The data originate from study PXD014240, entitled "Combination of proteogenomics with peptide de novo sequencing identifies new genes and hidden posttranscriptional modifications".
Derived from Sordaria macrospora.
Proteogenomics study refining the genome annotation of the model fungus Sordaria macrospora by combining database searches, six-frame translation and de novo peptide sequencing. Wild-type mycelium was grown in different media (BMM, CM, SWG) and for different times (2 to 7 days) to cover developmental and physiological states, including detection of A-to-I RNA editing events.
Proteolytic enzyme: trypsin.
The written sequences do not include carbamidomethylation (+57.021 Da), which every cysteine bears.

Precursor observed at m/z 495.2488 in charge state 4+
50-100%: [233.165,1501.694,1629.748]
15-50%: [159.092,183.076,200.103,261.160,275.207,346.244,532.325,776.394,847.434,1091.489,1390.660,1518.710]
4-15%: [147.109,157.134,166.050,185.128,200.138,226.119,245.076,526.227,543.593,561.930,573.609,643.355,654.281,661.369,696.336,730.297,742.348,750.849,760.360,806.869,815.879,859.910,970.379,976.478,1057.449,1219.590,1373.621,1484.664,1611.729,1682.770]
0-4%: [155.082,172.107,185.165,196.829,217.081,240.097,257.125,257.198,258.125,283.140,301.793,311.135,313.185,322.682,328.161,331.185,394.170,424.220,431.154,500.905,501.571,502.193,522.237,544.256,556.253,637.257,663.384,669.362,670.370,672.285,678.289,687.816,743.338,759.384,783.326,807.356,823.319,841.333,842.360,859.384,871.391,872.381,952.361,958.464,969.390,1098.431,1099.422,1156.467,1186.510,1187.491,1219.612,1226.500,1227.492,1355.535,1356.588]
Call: FLAQQGNKDEADEWAKK
Reliability: almost certain
PTMs: none
Calculated mass: 1976.9592 Da
Mass error: +3.5 ppm
Matched intensity: 72%
Bond coverage: 12 of 16
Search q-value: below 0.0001
Source protein: Trehalase (SMACR_00220, A0A8S9A3Y8)
Protein's organism: Sordaria macrospora
Observed mass: 1976.966 Da
Order taken from the database: F1-L2, A3-Q4, G6-N7
Peak labels:
157.134: int. LA-CO
159.092: immonium W
172.107: int. AQ-CO
185.128: int. LA
200.103: int. AQ
200.138: int. AK
217.081: int. DE-CO
233.165: a(2)
245.076: int. DE
257.125: int. QQ
257.198: y(2)-H2O
258.125: int. WA
261.160: b(2)
275.207: y(2)
313.185: int. LAQ
328.161: int. AQQ
331.185: y(5)++
346.244: y(3)
424.220: y(7)++
431.154: int. DEW
502.193: int. ADEW
532.325: y(4)
643.355: y(5)-H2O
661.369: y(5)
742.348: b(7)-NH3
750.849: y(13)-H2O++
759.384: b(7)
776.394: y(6)
847.434: y(7)
958.464: y(8)-H2O
976.478: y(8)
1091.489: y(9)
1219.590: y(10)
1373.621: y(12)-NH3
1390.660: y(12)
1501.694: y(13)-NH3
1518.710: y(13)
1629.748: y(14)-NH3